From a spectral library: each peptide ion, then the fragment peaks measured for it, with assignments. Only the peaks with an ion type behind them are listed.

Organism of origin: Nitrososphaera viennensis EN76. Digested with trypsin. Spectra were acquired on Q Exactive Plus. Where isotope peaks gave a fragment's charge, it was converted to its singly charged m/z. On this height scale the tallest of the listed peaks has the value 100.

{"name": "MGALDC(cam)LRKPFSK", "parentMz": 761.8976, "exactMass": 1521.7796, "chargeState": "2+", "mz_array": [129.102,147.112,189.069,234.144,260.105,478.266,518.288,753.382,1045.516,1150.590,1522.781], "intensity_array": [7,3,9,8,30,9,3,6,7,5,100], "annotation": ["y1-H2O","y1","b2","y2","b3","y4","y8^2+","prec-NH3^2+","b9","y9","prec"]}
Confidence in the match: 99%